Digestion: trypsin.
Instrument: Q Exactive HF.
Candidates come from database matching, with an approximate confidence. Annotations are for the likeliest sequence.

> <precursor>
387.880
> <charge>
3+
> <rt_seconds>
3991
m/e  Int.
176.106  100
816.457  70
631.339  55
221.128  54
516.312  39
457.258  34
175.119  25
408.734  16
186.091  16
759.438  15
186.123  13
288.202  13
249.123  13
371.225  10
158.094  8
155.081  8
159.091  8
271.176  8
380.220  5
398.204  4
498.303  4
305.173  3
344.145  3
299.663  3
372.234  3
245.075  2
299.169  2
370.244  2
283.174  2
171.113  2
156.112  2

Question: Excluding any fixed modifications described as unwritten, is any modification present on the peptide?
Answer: Negative.

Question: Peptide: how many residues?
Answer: The peptide is 10 residues long.

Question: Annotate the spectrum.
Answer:
175.12  y1
288.20  y2
516.31  y4
631.34  y5
759.44  y6
380.22  y6²⁺
816.46  y7
408.73  y7²⁺
457.26  y8²⁺
305.17  y8³⁺
249.12  b2
158.09  y1-NH3
271.18  y2-NH3
370.24  y3-NH3
498.30  y4-H2O
221.13  a2
155.08  internal PG
186.12  internal GK
245.08  internal DE
283.17  internal PGK
344.15  internal DEV
398.20  internal PGKD

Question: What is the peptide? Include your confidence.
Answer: FTPGKDEVIR (0.99)